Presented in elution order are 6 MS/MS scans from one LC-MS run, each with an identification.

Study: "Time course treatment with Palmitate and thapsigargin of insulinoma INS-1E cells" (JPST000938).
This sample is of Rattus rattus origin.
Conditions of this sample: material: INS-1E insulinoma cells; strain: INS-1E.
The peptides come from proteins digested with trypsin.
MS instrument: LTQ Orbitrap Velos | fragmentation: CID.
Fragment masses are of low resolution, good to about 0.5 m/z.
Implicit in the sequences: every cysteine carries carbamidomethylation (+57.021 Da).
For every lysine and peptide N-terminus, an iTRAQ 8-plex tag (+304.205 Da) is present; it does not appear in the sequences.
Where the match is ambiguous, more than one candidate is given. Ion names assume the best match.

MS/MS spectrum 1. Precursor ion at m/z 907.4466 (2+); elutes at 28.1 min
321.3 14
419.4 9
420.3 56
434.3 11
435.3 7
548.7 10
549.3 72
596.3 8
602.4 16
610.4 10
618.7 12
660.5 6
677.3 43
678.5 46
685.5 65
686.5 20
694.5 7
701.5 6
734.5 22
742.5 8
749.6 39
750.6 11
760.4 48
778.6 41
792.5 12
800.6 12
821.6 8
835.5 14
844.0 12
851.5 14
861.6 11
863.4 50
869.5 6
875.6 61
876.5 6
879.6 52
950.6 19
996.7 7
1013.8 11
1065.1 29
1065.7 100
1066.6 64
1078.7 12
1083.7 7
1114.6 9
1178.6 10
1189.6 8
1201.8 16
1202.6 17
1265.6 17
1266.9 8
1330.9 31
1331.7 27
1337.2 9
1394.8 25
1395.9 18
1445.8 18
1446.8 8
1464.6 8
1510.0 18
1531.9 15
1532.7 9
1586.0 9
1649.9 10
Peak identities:
- y5, 602.4
- y6 +M(+15.99), 749.6
- y10, 1178.6
- y11 +S, 1265.6
- y12 +E, 1394.8
- b1 +D, 420.3
- b2 +E, 549.3
- b5 +STN, 851.5
- b6 +V, 950.6
- b7 +D, 1065.7
- y6 isotope, 750.6
- b7 isotope, 1066.6
- y12 isotope, 1395.9
First choice: DESTNVDM(+15.99)SLVQR
Estimated confidence: almost certain, 99%
Modified residues: oxidation on M8 | Monoisotopic mass: 1812.8830 Da | Mass error: -2.4 ppm | Bond coverage: 7 of 12 | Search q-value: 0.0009 | Order taken from the database: T4-N5, S9-R13

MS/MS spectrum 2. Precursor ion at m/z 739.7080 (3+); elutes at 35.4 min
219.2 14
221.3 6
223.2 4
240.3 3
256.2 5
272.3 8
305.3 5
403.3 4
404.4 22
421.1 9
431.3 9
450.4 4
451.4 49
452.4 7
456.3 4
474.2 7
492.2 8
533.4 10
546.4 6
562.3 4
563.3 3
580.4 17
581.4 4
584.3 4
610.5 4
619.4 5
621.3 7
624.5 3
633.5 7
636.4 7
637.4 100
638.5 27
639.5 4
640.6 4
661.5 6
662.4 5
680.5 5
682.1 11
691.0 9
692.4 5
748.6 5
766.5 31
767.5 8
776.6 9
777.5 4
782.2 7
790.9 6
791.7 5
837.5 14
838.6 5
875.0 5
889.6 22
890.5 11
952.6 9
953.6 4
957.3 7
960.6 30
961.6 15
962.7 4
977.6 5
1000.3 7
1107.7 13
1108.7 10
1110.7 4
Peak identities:
- y1 +K, 451.4
- y2 +E, 580.4
- y3 +G, 637.4
- y4 +E, 766.5
- y5 +A, 837.5
- y6 +D, 952.6
- y8 +GT, 1110.7
- b1 +V, 404.4
- b2 +E, 533.4
- b3 +Q, 661.5
- b4 +D, 776.6
- b5 +L, 889.6
- b6 +A, 960.6
- b7 +M(+15.99), 1107.7
- b10^2+ +GTD, 691.0
- b10-H2O^2+, 682.1
- b14-H2O^2+, 875.0
- y1 isotope, 452.4
- y2 isotope, 581.4
- y3 isotope, 638.5
- y4 isotope, 767.5
- b4 isotope, 777.5
- y5 isotope, 838.6
- b5 isotope, 890.5
- y6 isotope, 953.6
- b6 isotope, 961.6
- b7 isotope, 1108.7
First choice: VEQDLAM(+15.99)GTDAEGEK
Estimated confidence: almost certain, 99%
Modified residues: oxidation on M7 | Monoisotopic mass: 2216.1092 Da | Mass error: -3.2 ppm | Bond coverage: 13 of 14 | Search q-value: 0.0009 | Order taken from the database: G8-T9

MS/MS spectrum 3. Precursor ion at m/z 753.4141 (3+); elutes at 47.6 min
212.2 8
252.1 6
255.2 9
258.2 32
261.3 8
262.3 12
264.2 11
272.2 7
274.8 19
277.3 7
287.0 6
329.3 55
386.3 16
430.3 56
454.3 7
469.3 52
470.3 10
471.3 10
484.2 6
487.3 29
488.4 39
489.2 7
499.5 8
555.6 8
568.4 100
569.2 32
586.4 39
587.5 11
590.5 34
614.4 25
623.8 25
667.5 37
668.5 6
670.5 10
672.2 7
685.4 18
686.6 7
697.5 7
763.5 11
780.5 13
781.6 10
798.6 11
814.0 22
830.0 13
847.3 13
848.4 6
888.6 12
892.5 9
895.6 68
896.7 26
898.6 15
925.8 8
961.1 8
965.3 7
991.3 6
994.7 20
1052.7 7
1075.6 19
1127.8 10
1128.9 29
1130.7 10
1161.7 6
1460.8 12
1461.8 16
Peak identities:
- y3 +PGR, 329.3
- y4 +T, 430.3
- y5 +G, 487.3
- y6 +V, 586.4
- y7 +V, 685.4
- y8 +I, 798.6
- b2^2+ +DQ, 274.8
- b7, 1075.6
- b9^2+ +NG, 623.8
- b11 +VD, 1460.8
- y5-H2O, 469.3
- y6-H2O, 568.4
- y7-H2O, 667.5
- y8-H2O, 780.5
- y11-NH3, 1052.7
- y14-H2O^2+, 697.5
- a8, 1161.7
- y17-H2O^2+ or b5, 847.3
- y5-H2O isotope, 470.3
- y6 isotope, 587.5
- y7 isotope, 686.6
First choice: DQLSVLDNGVDIVVGTPGR
Estimated confidence: highly likely, 90%
Modified residues: only the fixed ones | Monoisotopic mass: 2257.2221 Da | Mass error: -0.7 ppm | Bond coverage: 9 of 18 | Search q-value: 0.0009 | Order taken from the database: D1-Q2, L3-D7, N8-G9, V10-D11, P17-R19

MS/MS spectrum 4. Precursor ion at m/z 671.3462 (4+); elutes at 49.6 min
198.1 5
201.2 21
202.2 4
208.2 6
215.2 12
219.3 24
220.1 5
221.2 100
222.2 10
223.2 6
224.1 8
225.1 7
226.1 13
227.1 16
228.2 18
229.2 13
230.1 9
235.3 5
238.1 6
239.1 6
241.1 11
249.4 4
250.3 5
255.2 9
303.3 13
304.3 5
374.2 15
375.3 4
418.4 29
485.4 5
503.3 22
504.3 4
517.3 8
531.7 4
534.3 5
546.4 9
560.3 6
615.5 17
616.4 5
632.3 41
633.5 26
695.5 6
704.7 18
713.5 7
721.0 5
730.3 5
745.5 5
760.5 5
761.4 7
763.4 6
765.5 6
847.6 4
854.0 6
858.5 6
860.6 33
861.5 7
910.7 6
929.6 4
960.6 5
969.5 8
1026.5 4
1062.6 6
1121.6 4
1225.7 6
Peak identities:
- y2 +QR, 303.3
- y3 +A, 374.2
- y4 +E, 503.3
- y5 +E, 632.3
- y6 +I, 745.5
- y7 +D, 860.6
- b1 +L, 418.4
- b2 +Q, 546.4
- b4 +SA, 704.7
- b7 +END, 1062.6
- b8 +Y, 1225.7
- b15^2+, 969.5
- y4-H2O, 485.4
- b6-H2O, 929.6
- y3 isotope, 375.3
- y4 isotope, 504.3
- y7 isotope, 861.5
First choice: LQSAENDYINASLVDIEEAQR
Estimated confidence: almost certain, 99%
Modified residues: only the fixed ones | Monoisotopic mass: 2681.3451 Da | Mass error: +3.9 ppm | Bond coverage: 11 of 20 | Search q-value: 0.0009 | Order taken from the database: S3-A4, E5-D7, I9-V14, Q20-R21

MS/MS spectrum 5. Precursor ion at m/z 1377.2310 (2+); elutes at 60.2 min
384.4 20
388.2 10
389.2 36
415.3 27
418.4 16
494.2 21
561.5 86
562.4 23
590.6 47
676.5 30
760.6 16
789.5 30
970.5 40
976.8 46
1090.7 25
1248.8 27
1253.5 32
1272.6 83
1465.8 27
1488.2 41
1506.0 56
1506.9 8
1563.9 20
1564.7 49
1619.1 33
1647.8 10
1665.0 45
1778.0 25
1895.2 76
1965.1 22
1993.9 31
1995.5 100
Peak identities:
- y4, 561.5
- y5 +D, 676.5
- y6 +I, 789.5
- y10, 1248.8
- y13 +VTD, 1563.9
- y14 +T, 1665.0
- y15 +L, 1778.0
- y17 +SE, 1993.9
- b3 +TAL, 590.6
- b5 +GI, 760.6
- b7 +SE, 976.8
- b12, 1506.0
- b13 +L, 1619.1
- b16 +FQA, 1965.1
- y3-H2O, 415.3
- y14-NH3, 1647.8
- y4 isotope, 562.4
- b12 isotope, 1506.9
First choice: TALGISELTVTDLFQAIDQEER
Estimated confidence: highly likely, 90%
Modified residues: only the fixed ones | Monoisotopic mass: 2752.4438 Da | Mass error: +1.3 ppm | Bond coverage: 10 of 21 | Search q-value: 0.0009 | Order taken from the database: T1-L3, G4-I5, S6-E7, V10-D12, F14-A16, Q19-R22

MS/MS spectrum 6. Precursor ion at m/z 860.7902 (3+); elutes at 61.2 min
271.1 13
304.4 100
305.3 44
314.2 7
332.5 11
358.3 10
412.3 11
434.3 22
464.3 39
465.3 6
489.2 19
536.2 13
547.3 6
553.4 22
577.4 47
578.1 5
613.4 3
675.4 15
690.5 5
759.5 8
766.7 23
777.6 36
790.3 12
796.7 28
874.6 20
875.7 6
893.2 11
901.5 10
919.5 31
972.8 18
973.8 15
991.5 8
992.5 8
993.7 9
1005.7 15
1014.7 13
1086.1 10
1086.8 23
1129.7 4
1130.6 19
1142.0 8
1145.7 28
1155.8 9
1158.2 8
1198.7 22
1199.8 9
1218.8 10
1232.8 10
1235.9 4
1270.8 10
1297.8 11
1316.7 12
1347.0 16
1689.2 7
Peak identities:
- y2 +ER, 304.4
- y3 +C, 464.3
- y4 +L, 577.4
- y5 +L, 690.5
- y6 +S, 777.6
- y8 +VD, 991.5
- y10 +DE, 1235.9
- b1 +E, 434.3
- b2 +L, 547.3
- b3 +Q, 675.4
- b6 +PSI, 972.8
- b8 +IF, 1232.8
- b12, 1689.2
- y6-H2O, 759.5
- y7-H2O, 874.6
- b15-H2O^2+, 993.7
- y3 isotope, 465.3
- y7-H2O isotope, 875.7
First choice: ELQPSIIFIDEVDSLLCER
Estimated confidence: almost certain, 99%
Modified residues: only the fixed ones | Monoisotopic mass: 2579.3460 Da | Mass error: +1.1 ppm | Bond coverage: 13 of 18 | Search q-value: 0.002 | Order taken from the database: P4-I6, I7-F8, D10-E11, E18-R19